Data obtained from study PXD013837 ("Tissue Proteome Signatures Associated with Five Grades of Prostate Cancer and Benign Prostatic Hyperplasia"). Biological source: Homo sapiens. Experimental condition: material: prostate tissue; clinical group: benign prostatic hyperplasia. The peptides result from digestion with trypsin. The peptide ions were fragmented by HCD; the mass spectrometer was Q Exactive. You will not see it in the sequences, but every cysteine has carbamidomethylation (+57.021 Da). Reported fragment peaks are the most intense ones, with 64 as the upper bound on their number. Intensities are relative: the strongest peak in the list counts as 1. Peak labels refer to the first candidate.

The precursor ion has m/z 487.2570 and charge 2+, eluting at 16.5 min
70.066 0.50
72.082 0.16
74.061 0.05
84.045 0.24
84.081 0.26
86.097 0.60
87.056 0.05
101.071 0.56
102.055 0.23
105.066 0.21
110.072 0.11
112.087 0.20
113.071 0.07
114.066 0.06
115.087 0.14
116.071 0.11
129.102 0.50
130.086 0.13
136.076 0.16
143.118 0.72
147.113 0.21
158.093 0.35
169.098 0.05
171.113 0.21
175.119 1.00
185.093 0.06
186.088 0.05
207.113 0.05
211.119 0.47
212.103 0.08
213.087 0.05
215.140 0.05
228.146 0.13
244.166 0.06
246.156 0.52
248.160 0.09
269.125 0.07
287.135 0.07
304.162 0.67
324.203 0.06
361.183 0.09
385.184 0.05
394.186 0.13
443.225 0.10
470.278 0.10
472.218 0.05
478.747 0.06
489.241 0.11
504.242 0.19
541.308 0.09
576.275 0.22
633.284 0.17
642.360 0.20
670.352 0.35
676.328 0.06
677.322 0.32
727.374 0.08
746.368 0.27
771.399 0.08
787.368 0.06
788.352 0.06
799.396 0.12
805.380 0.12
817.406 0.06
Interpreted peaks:
84.045 → imm. E-H2O
86.097 → imm. L/I
102.055 → imm. E
112.087 → imm. R-NH3
158.093 → y1-NH3
175.119 → y1
211.119 → b2-NH3
228.146 → b2
287.135 → y2-NH3
304.162 → y2
324.203 → b3-NH3
443.225 → y7-NH3++
470.278 → b4
478.747 → parent-NH3++
504.242 → y4
541.308 → b5
633.284 → y5
642.360 → a6
670.352 → b6
746.368 → y6
771.399 → a7
799.396 → b7
Peptide candidates: {"ARLEAEER": "99%"}
PTMs: none
Chemical formula: C39H68N14O15
Calculated monoisotopic mass: 972.4989 Da
Error: +0.6 ppm
Residues whose order the peaks leave open: A1-R2